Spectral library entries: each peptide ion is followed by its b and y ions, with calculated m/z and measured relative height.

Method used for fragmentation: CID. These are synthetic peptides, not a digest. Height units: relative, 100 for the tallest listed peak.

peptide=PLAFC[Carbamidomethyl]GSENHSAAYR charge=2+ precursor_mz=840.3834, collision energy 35
(282.18, 15) [b3] (338.18, 7) [y2] (409.22, 13) [y3] (429.25, 11) [b4] (474.22, 2) [y8²⁺] (480.26, 17) [y4]
(546.25, 4) [y10²⁺] (557.24, 4) [b10²⁺] (567.29, 34) [y5] (589.28, 14) [b5] (626.26, 16) [y11²⁺] (636.28, 4) [b12²⁺]
(646.30, 4) [b6] (699.80, 57) [y12²⁺] (704.35, 26) [y6] (733.33, 11) [b7] (735.31, 100) [y13²⁺] (753.33, 5) [b14²⁺]
(791.86, 31) [y14²⁺] (818.39, 49) [y7] (862.38, 5) [b8] (947.43, 16) [y8] (976.42, 7) [b9] (1034.46, 21) [y9]
(1091.49, 76) [y10] (1113.48, 24) [b10] (1200.51, 11) [b11] (1251.52, 58) [y11] (1271.55, 14) [b12] (1342.58, 10) [b13]
(1398.59, 32) [y12] (1469.62, 16) [y13] (1505.65, 17) [b14] (1582.71, 2) [y14]

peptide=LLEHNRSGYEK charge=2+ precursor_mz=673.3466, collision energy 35
(227.18, 13) [b2] (276.16, 6) [y2] (292.14, 1) [y5²⁺] (356.22, 3) [b3] (382.21, 1) [b6²⁺] (427.21, 1) [y7²⁺]
(439.22, 5) [y3] (454.24, 5) [b8²⁺] (493.28, 9) [b4] (495.74, 43) [y8²⁺] (496.24, 54) [y4] (535.77, 18) [b9²⁺]
(560.26, 56) [y9²⁺] (583.27, 15) [y5] (600.29, 100) [b10²⁺] (607.32, 12) [b5] (616.80, 20) [y10²⁺] (739.37, 11) [y6]
(763.42, 15) [b6] (850.45, 9) [b7] (853.42, 25) [y7] (907.47, 6) [b8] (990.48, 20) [y8] (1070.54, 24) [b9]
(1119.52, 14) [y9] (1199.58, 20) [b10] (1232.60, 1) [y10]

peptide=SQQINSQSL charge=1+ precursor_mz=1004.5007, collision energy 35
(344.16, 15) [b3] (347.19, 2) [y3] (434.22, 2) [y4] (457.24, 32) [b4] (548.27, 29) [y5] (571.28, 41) [b5]
(658.32, 52) [b6] (661.35, 27) [y6] (786.37, 100) [b7] (789.41, 45) [y7] (873.41, 89) [b8] (917.47, 1) [y8]

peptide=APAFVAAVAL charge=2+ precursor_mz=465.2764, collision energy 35
(132.10, 3) [y1] (203.14, 38) [y2] (240.13, 1) [b3] (302.21, 11) [y3] (373.24, 2) [y4] (387.20, 18) [b4]
(444.28, 25) [y5] (486.27, 23) [b5] (543.35, 3) [y6] (557.31, 5) [b6] (628.35, 16) [b7] (690.42, 1) [y7]
(727.41, 100) [b8] (761.46, 1) [y8] (798.45, 99) [b9]

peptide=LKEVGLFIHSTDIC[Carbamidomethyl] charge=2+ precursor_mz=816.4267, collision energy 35
(242.19, 2) [b2] (292.13, 5) [y2] (371.23, 5) [b3] (394.24, 1) [b7²⁺] (407.16, 1) [y3] (423.19, 1) [y7²⁺]
(470.30, 5) [b4] (508.21, 2) [y4] (519.31, 4) [b9²⁺] (527.32, 4) [b5] (553.27, 1) [y9²⁺] (562.83, 1) [b10²⁺]
(595.24, 6) [y5] (613.35, 3) [b11²⁺] (631.32, 1) [y11²⁺] (640.40, 18) [b6] (670.86, 35) [b12²⁺] (695.84, 2) [y12²⁺]
(727.41, 100) [b13²⁺] (732.30, 31) [y6] (759.88, 7) [y13²⁺] (787.47, 18) [b7] (845.38, 12) [y7] (900.56, 20) [b8]
(992.45, 25) [y8] (1037.61, 19) [b9] (1105.53, 5) [y9] (1124.65, 5) [b10] (1162.56, 20) [y10] (1225.69, 7) [b11]
(1261.62, 12) [y11] (1340.72, 15) [b12] (1390.67, 13) [y12] (1453.80, 12) [b13] (1518.76, 1) [y13]